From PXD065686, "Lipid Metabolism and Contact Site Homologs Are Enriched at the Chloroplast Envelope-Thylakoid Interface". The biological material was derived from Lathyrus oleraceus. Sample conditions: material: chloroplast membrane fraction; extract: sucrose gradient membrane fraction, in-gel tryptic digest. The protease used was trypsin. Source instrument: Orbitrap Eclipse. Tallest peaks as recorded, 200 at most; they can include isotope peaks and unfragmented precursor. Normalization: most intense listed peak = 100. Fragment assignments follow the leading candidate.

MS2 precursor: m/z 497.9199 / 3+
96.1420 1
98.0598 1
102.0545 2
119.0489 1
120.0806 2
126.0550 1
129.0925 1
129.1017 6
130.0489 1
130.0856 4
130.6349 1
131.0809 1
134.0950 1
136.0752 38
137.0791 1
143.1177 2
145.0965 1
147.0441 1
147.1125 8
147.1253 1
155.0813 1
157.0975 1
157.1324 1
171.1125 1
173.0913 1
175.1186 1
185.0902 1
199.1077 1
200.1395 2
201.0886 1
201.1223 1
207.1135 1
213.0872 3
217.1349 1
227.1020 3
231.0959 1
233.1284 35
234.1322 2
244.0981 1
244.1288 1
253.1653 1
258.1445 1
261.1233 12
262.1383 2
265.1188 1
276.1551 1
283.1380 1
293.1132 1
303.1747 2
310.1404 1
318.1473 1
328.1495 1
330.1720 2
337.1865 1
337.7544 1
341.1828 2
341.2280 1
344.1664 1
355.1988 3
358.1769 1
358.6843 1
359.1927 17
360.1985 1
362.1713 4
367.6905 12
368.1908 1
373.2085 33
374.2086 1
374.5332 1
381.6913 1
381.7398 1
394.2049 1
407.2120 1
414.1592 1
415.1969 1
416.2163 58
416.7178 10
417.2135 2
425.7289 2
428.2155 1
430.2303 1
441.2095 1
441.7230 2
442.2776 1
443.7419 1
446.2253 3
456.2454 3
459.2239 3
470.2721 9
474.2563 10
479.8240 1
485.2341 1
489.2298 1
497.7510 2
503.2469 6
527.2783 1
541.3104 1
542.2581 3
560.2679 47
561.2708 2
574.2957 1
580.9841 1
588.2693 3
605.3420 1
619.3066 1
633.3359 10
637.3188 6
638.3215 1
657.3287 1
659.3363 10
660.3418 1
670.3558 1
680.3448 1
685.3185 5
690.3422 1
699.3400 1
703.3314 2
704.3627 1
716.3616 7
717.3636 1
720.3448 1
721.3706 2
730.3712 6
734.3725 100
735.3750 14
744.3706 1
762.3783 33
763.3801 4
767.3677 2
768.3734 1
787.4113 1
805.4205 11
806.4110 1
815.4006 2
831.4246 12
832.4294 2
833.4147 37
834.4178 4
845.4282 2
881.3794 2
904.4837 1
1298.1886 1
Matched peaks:
mz,ion
147.1125,y1+ +K
262.1383,y2+ +D
359.1927,y3+ +P
446.2253,y4+ +S
503.2469,y5+ +G
560.2679,y6+ +G
659.3363,y7+ +V
330.1720,y7++
730.3712,y8+ +A
341.2280,b3+ +IRA
470.2721,b4+ +E
633.3359,b5+ +Y
762.3783,b6+ +E
381.6913,b6++
833.4147,b7+ +A
417.2135,b7++
129.1017,y1-H2O+
130.0856,y1-NH3+
244.1288,y2-H2O+
341.1828,y3-H2O+
428.2155,y4-H2O+
485.2341,y5-H2O+
542.2581,y6-H2O+
253.1653,b2-NH3+
744.3706,b6-H2O+
815.4006,b7-H2O+
442.2776,a4+
605.3420,a5+
805.4205,a7+
102.0545,immonium E
136.0752,immonium Y
137.0791,immonium Y M+1
360.1985,y3+ M+1
561.2708,y6+ M+1
660.3418,y7+ M+1
763.3801,b6+ M+1
834.4178,b7+ M+1
Assignment: IRAEYEAVGGSPDK
Reliability: near certain, 99%
Mods: none
Molecular formula: C64H102N18O23
Calculated monoisotopic mass: 1490.7365 Da
Mass error: +0.9 ppm
Cleavages seen: 11 of 13
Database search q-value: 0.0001
Source protein: L-ascorbate peroxidase (KIW84_052616, A0A9D4WQH1)
Protein's organism: Pisum sativum
Neutral mass: 1490.738 Da
Probable co-eluting peptide: YPPYTPEK [z=2] - b2+ 261.1233, y2+ 276.1551, b3+ 358.1769, y3+ 373.2085, y4+ 474.2563, y5+ 637.3188, y6+ 734.3725, y7+ 831.4246